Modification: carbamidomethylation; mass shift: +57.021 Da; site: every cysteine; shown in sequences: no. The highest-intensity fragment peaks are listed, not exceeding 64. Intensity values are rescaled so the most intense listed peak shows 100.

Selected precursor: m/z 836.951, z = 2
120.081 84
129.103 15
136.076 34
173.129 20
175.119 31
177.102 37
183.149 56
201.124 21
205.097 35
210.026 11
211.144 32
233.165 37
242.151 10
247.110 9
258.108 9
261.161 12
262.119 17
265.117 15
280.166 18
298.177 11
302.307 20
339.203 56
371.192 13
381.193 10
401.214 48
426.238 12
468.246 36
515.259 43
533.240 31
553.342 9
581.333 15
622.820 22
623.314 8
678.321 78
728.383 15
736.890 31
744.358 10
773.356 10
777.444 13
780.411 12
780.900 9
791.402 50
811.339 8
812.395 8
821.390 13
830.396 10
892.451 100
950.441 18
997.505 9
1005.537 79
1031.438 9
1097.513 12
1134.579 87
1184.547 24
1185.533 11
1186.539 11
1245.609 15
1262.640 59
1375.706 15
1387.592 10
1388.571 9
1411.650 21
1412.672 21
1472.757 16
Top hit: ISPLQELTLYNPER
Probability correct: 0.99
Monoisotopic mass: 1671.8832 Da; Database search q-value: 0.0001; Source protein: Insulin-like growth factor 2 mRNA-binding protein 3 (IGF2BP3, O00425); Protein's organism: Homo sapiens; Precursor neutral mass: 1671.887 Da; Stretches of unproven order: P12-E13
Assignments:
imm. Y 136.076
a2 173.129
y1 175.119
internal-PL-CO 183.149
b2 201.124
internal-PL 211.144
internal-LQ 242.151
internal-QE 258.108
b3-H2O 280.166
b3 298.177
internal-PLQ 339.203
internal-LQE 371.192
y3 401.214
internal-SPLQ 426.238
internal-PLQE 468.246
y4 515.259
internal-PLQEL 581.333
y10-H2O²⁺ 622.820
y10-NH3²⁺ 623.314
y5 678.321
y12-NH3²⁺ 728.383
y12²⁺ 736.890
y13²⁺ 780.411
y6 791.402
y7 892.451
y8 1005.537
y9 1134.579
y10-NH3 1245.609
y10 1262.640

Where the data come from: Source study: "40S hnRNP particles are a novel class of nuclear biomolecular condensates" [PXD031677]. Taxon: Homo sapiens. Enzyme: trypsin.